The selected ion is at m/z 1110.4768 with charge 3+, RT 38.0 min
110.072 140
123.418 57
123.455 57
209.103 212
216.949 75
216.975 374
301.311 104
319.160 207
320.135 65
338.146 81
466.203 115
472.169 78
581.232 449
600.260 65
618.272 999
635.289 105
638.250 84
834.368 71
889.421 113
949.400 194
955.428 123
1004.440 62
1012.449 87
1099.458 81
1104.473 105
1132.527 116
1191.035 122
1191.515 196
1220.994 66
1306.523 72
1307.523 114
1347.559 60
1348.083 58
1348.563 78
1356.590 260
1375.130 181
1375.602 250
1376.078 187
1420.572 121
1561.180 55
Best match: HAEQN[Deamidated]GPVDGQGDNPGSQAAEHGADTAVPSDGDK
Assignment confidence: strong, 90%
PTMs: deamidation on N5; Formula: C133H201N43O58; Theoretical neutral mass: 3328.4101 Da; Error: -0.4 ppm; Bond coverage: 16 of 33; From protein: Heat shock 70 kDa protein 4 (Hspa4, Q61316); Location: 800-833; Species: Mus musculus; Residues the ladder does not order: H1-A2, P7-V8, G10-G12, P15-E21, G23-A24, T26-V28, P29-D31, G32-K34
Assigned peaks: 110.072 (H immonium); 209.103 (b2); 319.160 (y3); 320.135 (b3-H2O); 338.146 (b3); 466.203 (b4); 472.169 (int. PSDGD); 581.232 (b5); 600.260 (y6-H2O); 618.272 (y6); 635.289 (y13²⁺); 638.250 (b6); 834.368 (b8); 889.421 (y9); 949.400 (b9); 955.428 (y20²⁺); 1004.440 (y10); 1012.449 (y21²⁺); 1099.458 (b22²⁺); 1104.473 (precursor-H2O³⁺); 1132.527 (y12); 1191.515 (b12); 1220.994 (b25²⁺); 1306.523 (b13); 1307.523 (b13 iso1); 1347.559 (b28-H2O²⁺); 1348.083 (b28-NH3²⁺); 1356.590 (b28²⁺); 1420.572 (b14); 1561.180 (y32²⁺)

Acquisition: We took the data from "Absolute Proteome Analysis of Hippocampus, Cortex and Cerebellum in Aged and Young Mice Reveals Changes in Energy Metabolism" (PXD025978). Sampled organism(s): Mus musculus. Label-free total protein approach proteomics comparing young (1 month) and aged (22 month) mouse brains. Hippocampus, frontal cortex and cerebellum from five animals per age group were analysed to assess age-related changes in energy metabolism and neurotransmission proteins. Sample details: strain: C57BL/10J; extract: SDS lysate, MED FASP LysC and trypsin digest. Cleavage enzyme: trypsin. Recorded with HCD fragmentation (instrument: Q Exactive HF).